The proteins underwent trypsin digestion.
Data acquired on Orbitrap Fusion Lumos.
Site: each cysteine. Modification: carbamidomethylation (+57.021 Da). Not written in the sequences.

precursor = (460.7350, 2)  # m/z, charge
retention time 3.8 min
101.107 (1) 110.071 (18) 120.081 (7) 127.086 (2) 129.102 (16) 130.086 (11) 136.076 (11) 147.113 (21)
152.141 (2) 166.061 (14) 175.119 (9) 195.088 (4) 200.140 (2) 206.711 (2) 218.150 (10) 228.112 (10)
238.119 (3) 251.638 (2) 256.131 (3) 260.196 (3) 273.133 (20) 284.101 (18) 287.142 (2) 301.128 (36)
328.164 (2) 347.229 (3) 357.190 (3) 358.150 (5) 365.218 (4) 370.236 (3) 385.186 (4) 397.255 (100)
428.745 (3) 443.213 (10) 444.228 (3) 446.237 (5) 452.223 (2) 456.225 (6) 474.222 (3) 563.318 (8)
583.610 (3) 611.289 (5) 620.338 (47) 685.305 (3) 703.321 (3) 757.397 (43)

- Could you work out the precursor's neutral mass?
  Applying (m/z − 1.00728) × 2 yields 919.455 Da.

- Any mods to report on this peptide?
  No modifications to list.

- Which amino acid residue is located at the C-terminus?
  K = lysine.

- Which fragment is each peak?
  101.11 (K immonium), 110.07 (H immonium), 120.08 (F immonium), 129.10 (y1-H2O), 130.09 (y1-NH3), 136.08 (Y immonium), 147.11 (y1), 195.09 (int(HG)), 200.14 (y2-H2O), 218.15 (y2), 238.12 (int(GPT-H2O)), 256.13 (int(GPT)), 273.13 (a2), 301.13 (b2), 358.15 (b3), 365.22 (y3), 452.22 (precursor-NH3(2+)), 563.32 (y5), 620.34 (y6), 685.31 (b6-H2O), 703.32 (b6), 757.40 (y7)

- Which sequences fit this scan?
  YHGPTFAK
Conf.: 0.99

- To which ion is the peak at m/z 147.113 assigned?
  The peak at m/z 147.113 is y1: the last residue (K), charge 1+.